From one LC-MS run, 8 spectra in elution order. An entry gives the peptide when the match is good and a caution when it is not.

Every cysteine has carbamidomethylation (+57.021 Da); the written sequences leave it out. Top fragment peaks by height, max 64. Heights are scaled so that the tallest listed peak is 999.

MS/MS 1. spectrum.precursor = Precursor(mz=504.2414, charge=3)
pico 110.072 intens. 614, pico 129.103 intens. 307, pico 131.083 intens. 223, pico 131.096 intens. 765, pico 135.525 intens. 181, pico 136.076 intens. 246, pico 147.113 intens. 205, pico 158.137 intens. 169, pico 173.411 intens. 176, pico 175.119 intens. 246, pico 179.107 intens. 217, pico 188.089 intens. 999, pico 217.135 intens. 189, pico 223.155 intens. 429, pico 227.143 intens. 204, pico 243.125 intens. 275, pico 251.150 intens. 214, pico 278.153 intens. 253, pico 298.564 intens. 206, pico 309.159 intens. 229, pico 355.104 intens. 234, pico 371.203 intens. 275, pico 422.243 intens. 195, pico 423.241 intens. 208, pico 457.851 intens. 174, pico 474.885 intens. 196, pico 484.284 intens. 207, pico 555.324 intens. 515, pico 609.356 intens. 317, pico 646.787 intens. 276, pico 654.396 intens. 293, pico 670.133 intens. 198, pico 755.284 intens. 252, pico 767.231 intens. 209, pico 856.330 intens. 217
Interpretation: HIGGCDDTVALHSK picked at isotope +1
ID confidence: 0.99
Monoisotopic mass: 1508.7042 Da; Bond coverage: 7 of 13; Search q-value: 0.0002; Organism: Physcomitrium patens; Order taken from the database: H1-I2, G3-D7, H12-S13
Assignments: {"y1": 147.113, "y3": 371.203, "y4": 484.284, "y5": 555.324, "y6": 654.396, "b2": 251.150, "b7": 755.284, "b8": 856.330, "y1-H2O": 129.103, "a2": 223.155, "Imm-H": 110.072}

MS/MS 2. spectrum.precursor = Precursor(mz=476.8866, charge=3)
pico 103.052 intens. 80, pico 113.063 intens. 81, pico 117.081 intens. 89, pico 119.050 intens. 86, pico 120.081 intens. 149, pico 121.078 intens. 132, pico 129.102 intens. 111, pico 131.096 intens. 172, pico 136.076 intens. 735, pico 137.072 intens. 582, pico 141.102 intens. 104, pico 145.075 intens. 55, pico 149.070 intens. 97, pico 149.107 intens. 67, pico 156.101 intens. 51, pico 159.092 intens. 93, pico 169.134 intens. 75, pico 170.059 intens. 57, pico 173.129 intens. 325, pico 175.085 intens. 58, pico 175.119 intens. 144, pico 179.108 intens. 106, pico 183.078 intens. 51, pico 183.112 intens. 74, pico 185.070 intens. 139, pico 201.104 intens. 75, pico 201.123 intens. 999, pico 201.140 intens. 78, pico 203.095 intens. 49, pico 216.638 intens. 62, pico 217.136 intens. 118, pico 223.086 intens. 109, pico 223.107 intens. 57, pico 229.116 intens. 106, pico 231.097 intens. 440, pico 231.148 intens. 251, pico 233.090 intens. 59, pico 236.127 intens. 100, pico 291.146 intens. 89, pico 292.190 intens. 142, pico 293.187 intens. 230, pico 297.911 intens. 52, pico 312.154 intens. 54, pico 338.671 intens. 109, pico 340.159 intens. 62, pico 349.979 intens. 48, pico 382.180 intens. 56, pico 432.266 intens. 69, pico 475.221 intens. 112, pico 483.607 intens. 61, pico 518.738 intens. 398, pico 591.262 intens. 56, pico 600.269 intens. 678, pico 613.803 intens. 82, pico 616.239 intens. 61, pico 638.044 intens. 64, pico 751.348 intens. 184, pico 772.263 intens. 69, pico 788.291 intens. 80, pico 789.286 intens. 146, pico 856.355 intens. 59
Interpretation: DIYSSADEDTRR picked at isotope +1
ID confidence: 0.99
Monoisotopic mass: 1426.6325 Da; Bond coverage: 6 of 11; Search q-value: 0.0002; Organism: Physcomitrium patens; Order taken from the database: D1-I2, S5-D7, E8-D9, T10-R11
Assignments: {"y1": 175.119, "y3": 432.266, "y3^2": 216.638, "y5^2": 338.671, "y8^2": 475.221, "y9^2": 518.738, "y10^2": 600.269, "b2": 229.116, "y10-H2O^2": 591.262, "a2": 201.123, "Imm-Y": 136.076}

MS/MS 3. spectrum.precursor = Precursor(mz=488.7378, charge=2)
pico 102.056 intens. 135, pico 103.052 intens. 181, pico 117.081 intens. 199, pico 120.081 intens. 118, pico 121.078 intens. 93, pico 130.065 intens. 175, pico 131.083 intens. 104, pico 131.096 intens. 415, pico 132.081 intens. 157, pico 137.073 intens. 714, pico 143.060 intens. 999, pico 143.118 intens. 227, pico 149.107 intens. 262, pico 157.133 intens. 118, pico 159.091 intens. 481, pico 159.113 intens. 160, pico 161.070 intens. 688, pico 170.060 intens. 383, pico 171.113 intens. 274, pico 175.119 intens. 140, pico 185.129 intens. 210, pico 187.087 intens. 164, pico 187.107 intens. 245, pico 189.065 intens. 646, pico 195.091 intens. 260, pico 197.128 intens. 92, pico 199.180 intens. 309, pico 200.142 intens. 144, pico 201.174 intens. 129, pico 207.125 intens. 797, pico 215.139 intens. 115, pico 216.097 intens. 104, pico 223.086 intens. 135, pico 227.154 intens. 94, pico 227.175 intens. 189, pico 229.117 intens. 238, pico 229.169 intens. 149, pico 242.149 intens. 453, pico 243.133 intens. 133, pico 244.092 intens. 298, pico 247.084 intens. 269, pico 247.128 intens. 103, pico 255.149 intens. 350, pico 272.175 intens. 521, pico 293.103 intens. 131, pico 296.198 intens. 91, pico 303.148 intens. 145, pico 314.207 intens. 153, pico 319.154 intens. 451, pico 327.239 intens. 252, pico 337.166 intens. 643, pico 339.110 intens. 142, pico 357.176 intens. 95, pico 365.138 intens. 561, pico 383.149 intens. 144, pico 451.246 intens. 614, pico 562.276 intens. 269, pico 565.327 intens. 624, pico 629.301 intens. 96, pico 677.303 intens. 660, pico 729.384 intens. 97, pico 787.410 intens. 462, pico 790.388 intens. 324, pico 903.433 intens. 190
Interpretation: WIDQMQR
ID confidence: 0.80
Assignments: {"y1": 175.119, "y4": 562.276, "y5": 677.303, "y6": 790.388, "a2": 272.175, "Imm-W": 159.091}

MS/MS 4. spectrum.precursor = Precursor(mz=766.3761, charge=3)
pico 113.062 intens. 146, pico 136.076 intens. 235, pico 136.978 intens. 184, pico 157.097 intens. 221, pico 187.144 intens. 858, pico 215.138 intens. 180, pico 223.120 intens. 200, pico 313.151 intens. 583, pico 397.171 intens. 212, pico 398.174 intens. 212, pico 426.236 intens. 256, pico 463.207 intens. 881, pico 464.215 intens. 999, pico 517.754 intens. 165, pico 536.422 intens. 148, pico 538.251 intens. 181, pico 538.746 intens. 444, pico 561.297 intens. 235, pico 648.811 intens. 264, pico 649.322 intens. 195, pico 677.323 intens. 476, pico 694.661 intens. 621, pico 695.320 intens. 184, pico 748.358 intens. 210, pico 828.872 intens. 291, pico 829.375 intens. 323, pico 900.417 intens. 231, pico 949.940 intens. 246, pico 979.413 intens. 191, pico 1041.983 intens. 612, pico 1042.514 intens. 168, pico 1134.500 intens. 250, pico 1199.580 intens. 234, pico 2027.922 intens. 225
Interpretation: TLPSGALTSDGPPTTHSDTGIDR picked at isotope +1
ID confidence: 0.90
Monoisotopic mass: 2295.0979 Da; Bond coverage: 7 of 22; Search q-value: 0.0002; Order taken from the database: T1-L2, P3-L7, T8-D10, P13-T15, H16-D18, T19-R23
Assignments: {"y5": 561.297, "y8": 900.417, "y11": 1199.580, "y12^2": 648.811, "y13^2": 677.323, "y16^2": 828.872, "y21^3": 694.661, "b2": 215.138, "a2": 187.144, "internal PSGA": 313.151, "internal PSGAL": 426.236, "y16^2 M+1": 829.375}

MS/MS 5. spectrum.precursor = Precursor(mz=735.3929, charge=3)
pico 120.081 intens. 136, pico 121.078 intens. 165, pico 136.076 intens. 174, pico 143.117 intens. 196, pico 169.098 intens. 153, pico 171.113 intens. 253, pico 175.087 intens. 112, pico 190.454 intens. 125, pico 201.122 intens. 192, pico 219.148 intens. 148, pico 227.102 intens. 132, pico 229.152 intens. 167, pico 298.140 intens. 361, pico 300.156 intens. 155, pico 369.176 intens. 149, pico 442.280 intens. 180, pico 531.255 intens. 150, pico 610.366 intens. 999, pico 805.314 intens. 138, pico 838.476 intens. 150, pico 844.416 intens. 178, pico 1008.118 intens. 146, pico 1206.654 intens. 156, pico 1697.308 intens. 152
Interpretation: AVEYLYSGIPEAAEVPAPVAR picked at isotope +2
ID confidence: 0.90
Monoisotopic mass: 2201.1368 Da; Bond coverage: 6 of 20; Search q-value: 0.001; Order taken from the database: A1-V2, Y4-I9, P10-A13, E14-V15, P16-A17, P18-R21
Assignments: {"y4": 442.280, "y6": 610.366, "y8": 838.476, "y12": 1206.654, "b2": 171.113, "b3": 300.156, "a2": 143.117, "internal PA": 169.098, "internal PE": 227.102, "internal PEA": 298.140, "internal PEAA": 369.176, "Imm-Y": 136.076}

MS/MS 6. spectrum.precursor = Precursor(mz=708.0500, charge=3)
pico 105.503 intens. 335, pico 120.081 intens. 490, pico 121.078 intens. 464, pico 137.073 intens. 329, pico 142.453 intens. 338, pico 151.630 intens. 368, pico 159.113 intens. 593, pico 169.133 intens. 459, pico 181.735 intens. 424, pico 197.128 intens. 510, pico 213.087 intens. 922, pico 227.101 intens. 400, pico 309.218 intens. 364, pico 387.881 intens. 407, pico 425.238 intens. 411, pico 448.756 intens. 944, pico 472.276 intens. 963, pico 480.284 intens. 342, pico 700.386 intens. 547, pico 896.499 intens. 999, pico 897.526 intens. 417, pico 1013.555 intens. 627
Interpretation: SVIDKIEDLPDPVLDPEVK picked at isotope +1
ID confidence: 0.60
Assignments: {"y4": 472.276, "y6": 700.386, "y8": 896.499, "y8^2": 448.756, "b9": 1013.555, "a2": 159.113, "internal PV-CO": 169.133, "internal PV": 197.128, "internal PD": 213.087, "internal PE": 227.101, "internal DPVL": 425.238}

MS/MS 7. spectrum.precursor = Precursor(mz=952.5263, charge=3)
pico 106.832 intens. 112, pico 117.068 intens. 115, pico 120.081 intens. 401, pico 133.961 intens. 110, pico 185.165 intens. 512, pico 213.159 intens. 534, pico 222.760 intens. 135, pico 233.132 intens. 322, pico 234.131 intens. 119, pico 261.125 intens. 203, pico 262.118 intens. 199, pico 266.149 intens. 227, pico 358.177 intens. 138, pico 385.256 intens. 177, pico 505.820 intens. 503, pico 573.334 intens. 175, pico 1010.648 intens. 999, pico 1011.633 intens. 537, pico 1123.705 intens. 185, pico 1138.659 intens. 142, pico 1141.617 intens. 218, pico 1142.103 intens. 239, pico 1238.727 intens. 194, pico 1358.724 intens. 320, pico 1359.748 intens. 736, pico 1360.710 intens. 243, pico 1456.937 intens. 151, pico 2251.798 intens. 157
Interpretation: VLFNVNEQLTTEDIDIPLTTVRPVK picked at isotope +1
ID confidence: 0.55
Assignments: {"y9": 1010.648, "y9^2": 505.820, "y10": 1123.705, "y11": 1238.727, "y20^2": 1141.617, "b2": 213.159, "b5": 573.334, "a2": 185.165, "internal FN": 262.118, "Imm-F": 120.081}

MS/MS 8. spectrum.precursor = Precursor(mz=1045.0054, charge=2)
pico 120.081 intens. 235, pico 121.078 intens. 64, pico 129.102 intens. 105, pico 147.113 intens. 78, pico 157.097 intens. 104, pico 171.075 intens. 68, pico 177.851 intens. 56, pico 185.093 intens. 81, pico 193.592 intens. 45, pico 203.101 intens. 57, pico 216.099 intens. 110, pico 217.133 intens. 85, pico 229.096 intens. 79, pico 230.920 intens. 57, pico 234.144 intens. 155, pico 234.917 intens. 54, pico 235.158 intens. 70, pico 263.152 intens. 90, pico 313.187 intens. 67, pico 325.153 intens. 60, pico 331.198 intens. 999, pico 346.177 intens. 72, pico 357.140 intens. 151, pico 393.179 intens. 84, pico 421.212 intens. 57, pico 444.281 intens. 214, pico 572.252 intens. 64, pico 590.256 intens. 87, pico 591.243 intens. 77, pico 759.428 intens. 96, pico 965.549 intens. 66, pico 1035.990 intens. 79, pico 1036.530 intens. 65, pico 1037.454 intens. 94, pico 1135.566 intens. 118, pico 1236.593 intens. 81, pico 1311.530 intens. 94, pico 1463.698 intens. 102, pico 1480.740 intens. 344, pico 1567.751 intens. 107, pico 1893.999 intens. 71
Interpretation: QSTGFSPFTGDGFSLDIPSK picked at isotope +1
ID confidence: 0.99
Monoisotopic mass: 2086.9848 Da; Bond coverage: 10 of 19; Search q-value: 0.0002; Organism: Physcomitrium patens; Order taken from the database: Q1-S2, T3-F5, P7-F8, G10-F13, S14-D16
Assignments: {"y1": 147.113, "y2": 234.144, "y3": 331.198, "y4": 444.281, "y7": 759.428, "y11": 1135.566, "y12": 1236.593, "y14": 1480.740, "y15": 1567.751, "b2": 216.099, "y1-H2O": 129.102, "y3-H2O": 313.187, "y14-NH3": 1463.698, "b4-NH3": 357.140, "b6-H2O": 590.256, "b6-NH3": 591.243, "precursor-NH3^2": 1035.990, "internal SP-CO": 157.097, "internal SP": 185.093, "internal PFT": 346.177, "internal STGF": 393.179, "Imm-F": 120.081}

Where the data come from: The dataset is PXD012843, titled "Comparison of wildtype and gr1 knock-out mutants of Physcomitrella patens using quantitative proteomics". Species sampled: Physcomitrium patens. Sample conditions: material: protonema; treatment: low light; mixed genotypes: wild type background (plastid roGFP2 sensor line) and gr1 knockout. The sample was digested using trypsin. The spectra come from Q Exactive, and fragmentation was by HCD.